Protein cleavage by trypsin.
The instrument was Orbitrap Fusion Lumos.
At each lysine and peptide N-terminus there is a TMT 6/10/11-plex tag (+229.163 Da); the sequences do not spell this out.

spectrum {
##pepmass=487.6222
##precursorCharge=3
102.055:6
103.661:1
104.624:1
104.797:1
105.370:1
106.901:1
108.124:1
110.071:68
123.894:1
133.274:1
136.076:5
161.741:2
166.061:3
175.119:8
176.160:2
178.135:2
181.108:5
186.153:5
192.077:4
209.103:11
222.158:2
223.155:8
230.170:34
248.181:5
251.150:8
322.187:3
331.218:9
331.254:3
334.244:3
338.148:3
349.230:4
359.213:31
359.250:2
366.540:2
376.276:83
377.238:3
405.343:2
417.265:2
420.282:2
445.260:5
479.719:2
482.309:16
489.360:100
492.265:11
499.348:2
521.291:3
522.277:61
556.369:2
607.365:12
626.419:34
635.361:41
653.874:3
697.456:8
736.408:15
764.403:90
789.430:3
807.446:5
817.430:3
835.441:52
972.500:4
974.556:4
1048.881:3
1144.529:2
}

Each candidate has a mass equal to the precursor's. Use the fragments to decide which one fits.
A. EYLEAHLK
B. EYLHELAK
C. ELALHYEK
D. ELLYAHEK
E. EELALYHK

Answer: A
Matched b and y fragment ions: 11 for A, 4 for B, 2 for C, 2 for D and 2 for E.

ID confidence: 99%
Ions assigned: 489.36 -> y2; 764.40 -> b4; 376.28 -> y1; 110.07 -> immonium H; 522.28 -> b2; 835.44 -> b5; 635.36 -> b3; 626.42 -> y3; 230.17 -> tag ion; 359.21 -> b1; 736.41 -> a4; 607.37 -> a3; 209.10 -> internal AH; 331.22 -> a1; 251.15 -> internal HL; 697.46 -> y4; 223.16 -> internal HL-CO; 102.06 -> immonium E; 807.45 -> a5; 181.11 -> internal AH-CO; 136.08 -> immonium Y; 972.50 -> b6; 349.23 -> y4++; 322.19 -> internal AHL; 338.15 -> internal EAH; 817.43 -> b5-H2O; 359.25 -> y1-NH3